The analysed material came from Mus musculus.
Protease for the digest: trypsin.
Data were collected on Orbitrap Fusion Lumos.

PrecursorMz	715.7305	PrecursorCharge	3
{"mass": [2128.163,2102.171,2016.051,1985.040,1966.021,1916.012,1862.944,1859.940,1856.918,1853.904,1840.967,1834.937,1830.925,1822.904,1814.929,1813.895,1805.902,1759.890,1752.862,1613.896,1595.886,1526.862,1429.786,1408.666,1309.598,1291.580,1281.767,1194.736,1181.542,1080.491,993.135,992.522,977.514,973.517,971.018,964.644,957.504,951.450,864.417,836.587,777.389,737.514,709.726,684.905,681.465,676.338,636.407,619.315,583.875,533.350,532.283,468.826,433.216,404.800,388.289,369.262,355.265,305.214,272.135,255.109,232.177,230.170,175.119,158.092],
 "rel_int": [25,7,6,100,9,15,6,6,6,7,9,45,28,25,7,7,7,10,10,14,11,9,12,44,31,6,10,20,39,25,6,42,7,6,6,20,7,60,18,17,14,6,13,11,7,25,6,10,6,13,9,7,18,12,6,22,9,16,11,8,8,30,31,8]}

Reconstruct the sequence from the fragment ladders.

The neutral mass calculated from the precursor m/z 715.7305 and charge 3+ is 2144.170 Da.

Series: y; read from: C-terminus; start: water plus a proton (19.018):
y1 175.119: +156.101 = R
y 433.216: +258.097 = a gap consistent with E + E
y 532.283: +99.067 = V
y 619.315: +87.032 = S
y 676.338: +57.023 = G
y 777.389: +101.051 = T
y 864.417: +87.028 = S
y 951.450: +87.033 = S
y 1080.491: +129.041 = E
y 1181.542: +101.051 = T
y 1309.598: +128.056 = Q
y 1408.666: +99.068 = V
Remainder from the last y ion to MH+: 736.51 = K(+304.21) with the terminal +304.21

We read the b series from the N-terminus, starting from a proton (1.007):
b1 737.514: +736.507 = K(+304.21) with the terminal +304.21
b2 836.587: +99.073 = V
b3 964.644: +128.057 = Q
b5 1194.736: +230.092 = perhaps E + T, or M + V (order unknown)
b6 1281.767: +87.031 = S
b 1526.862: +245.095 = perhaps M + N (order unknown)
b 1613.896: +87.034 = S

Reading, N- to C-terminus: [+304.2071]-K[+304.2071]VQTESSTGSV{258.097}R (unresolved stretches are given as masses).

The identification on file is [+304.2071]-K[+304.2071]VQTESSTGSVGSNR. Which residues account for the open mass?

- GSN: calculated 258.096, observed 258.097
Whole peptide: calculated 2144.168 Da, measured 2144.170.

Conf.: almost certain
Ions assigned: [(158.092, "y1-NH3"), (175.119, "y1"), (272.135, "y2-NH3"), (305.214, "intact tag"), (369.262, "b1 2+"), (433.216, "y4"), (532.283, "y5"), (533.350, "b4 2+"), (619.315, "y6"), (676.338, "y7"), (684.905, "b7 2+"), (709.726, "prec-H2O 3+"), (737.514, "b1"), (777.389, "y8"), (836.587, "b2"), (864.417, "y9"), (951.450, "y10"), (964.644, "b3"), (977.514, "b14-NH3 2+"), (1080.491, "y11"), (1181.542, "y12"), (1194.736, "b5"), (1281.767, "b6"), (1291.580, "y13-H2O"), (1309.598, "y13"), (1408.666, "y14"), (1526.862, "b9"), (1595.886, "b10-H2O"), (1613.896, "b10")]